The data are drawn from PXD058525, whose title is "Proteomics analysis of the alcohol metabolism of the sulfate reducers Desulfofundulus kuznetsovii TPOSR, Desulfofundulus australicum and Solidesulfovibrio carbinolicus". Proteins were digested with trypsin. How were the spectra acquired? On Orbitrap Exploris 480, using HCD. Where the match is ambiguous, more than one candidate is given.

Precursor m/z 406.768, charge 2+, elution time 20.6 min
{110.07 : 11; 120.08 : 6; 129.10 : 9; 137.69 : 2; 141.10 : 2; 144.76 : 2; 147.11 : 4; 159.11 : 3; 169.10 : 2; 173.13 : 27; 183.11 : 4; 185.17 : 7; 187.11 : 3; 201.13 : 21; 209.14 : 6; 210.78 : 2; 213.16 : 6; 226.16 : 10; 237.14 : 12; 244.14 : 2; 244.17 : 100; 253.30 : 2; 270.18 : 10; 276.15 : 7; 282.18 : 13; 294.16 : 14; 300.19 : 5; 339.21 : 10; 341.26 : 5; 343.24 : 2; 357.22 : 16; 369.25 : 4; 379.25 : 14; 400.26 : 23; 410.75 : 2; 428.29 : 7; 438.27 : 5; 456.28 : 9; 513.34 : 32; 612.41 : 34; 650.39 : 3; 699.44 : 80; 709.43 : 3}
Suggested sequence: ISVIGVPK
How sure: very strong
Molecular formula: C38H69N9O10
Protein match: Diphosphate--fructose-6-phosphate 1-phosphotransferase (C3Y92_15425, A0A4P6HPC6)
Location: 195-202
Assigned peaks: 147.11 = y1, 244.17 = y2, 343.24 = y3, 400.26 = y4, 513.34 = y5, 612.41 = y6, 699.44 = y7, 201.13 = b2, 300.19 = b3, 129.10 = y1-H2O, 226.16 = y2-H2O, 183.11 = b2-H2O, 282.18 = b3-H2O, 173.13 = a2, 159.11 = internal SV-CO, 169.10 = internal SV-H2O, 185.17 = internal VI-CO, 187.11 = internal SV, 213.16 = internal VI, 270.18 = internal VIG, 357.22 = internal SVIG, 369.25 = internal VIGV